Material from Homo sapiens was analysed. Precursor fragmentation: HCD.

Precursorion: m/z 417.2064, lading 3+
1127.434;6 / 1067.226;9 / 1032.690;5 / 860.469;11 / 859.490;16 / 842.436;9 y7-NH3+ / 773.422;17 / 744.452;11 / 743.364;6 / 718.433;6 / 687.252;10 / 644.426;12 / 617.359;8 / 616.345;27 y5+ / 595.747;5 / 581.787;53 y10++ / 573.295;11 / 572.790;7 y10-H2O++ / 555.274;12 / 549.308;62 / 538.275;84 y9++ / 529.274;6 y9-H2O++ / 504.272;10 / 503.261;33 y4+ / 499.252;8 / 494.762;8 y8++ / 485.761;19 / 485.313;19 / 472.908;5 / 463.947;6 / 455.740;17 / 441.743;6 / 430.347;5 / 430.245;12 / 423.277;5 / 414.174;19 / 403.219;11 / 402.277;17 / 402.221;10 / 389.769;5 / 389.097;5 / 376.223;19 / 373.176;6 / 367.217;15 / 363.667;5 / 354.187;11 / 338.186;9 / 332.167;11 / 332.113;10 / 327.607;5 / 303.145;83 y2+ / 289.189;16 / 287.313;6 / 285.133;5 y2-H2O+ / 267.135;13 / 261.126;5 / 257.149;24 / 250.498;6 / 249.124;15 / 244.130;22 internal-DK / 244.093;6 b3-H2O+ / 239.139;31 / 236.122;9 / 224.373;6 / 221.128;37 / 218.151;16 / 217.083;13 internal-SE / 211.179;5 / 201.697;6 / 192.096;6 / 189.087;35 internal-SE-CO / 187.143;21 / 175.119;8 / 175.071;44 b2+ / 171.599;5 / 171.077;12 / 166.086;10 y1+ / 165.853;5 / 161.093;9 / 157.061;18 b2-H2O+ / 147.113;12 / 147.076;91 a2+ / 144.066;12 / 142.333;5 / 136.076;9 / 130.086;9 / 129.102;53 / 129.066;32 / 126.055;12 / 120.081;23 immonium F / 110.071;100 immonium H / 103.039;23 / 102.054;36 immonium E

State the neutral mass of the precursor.
1248.597 Da, the result of (m/z minus 1.00728) times 3.

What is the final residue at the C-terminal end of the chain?
Phenylalanine, i.e. F.

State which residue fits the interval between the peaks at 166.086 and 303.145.
The peaks are 137.059 apart, matching histidine (H) with residue mass 137.059.

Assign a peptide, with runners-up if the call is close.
{"SSSEDKITVHF": 0.99}

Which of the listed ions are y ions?
y1, y2, y4, y5, y8, y9 and y10.

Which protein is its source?
Adrenodoxin, mitochondrial (FDX1, P10109), residues 61 to 71.

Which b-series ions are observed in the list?
b2.